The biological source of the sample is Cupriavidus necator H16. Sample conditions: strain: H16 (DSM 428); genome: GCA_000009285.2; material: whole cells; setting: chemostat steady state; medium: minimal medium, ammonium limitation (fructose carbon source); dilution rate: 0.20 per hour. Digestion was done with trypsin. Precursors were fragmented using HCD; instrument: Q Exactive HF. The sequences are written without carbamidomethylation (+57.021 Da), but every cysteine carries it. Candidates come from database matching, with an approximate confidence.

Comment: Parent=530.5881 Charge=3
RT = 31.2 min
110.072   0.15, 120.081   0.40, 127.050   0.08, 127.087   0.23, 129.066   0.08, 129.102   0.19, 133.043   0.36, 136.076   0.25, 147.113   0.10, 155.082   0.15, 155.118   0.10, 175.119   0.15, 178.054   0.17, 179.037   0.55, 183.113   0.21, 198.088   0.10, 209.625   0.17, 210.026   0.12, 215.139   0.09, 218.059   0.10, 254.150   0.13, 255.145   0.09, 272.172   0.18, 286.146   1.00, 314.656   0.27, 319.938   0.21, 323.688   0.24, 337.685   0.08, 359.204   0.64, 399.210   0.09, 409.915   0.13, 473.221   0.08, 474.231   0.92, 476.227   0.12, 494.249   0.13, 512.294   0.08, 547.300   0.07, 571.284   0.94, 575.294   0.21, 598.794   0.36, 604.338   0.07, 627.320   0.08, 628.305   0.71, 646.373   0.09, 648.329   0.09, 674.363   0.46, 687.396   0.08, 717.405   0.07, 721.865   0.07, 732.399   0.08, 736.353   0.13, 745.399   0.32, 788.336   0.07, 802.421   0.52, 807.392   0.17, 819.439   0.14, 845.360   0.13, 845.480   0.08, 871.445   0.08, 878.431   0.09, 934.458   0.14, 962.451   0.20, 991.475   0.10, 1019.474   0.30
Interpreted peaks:
120.081: F immonium
127.087: internal-GP-28
129.066: internal-AG
133.043: C(cam) immonium
155.082: internal-GP
175.119: y1
218.059: internal-GC
255.145: y2-17
272.172: y2
286.146: y5^2
314.656: y6^2
337.685: b6^2
359.204: y3
473.221: b9-17^2
474.231: y4
476.227: b4
547.300: a5
571.284: y5
575.294: b5
628.305: y6
674.363: b6
717.405: a7
745.399: b7
788.336: y7
802.421: b8
845.360: y8
934.458: a9
962.451: b9
991.475: a10
1019.474: b10
Ranking:
1. DGFRVVAGCGPN[Deamidated]SPR | 0.99
Modifications: deamidation on N12 | Molecular formula: C66H104N22O22S | Calculated monoisotopic mass: 1588.7416 Da | Precursor error: +0.5 ppm | Share of listed intensity explained: 65% | Bond coverage: 11 of 14 | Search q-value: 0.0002 | Protein's organism: Cupriavidus necator | Neutral mass: 1588.742 Da | Stretches of unproven order: D1-R4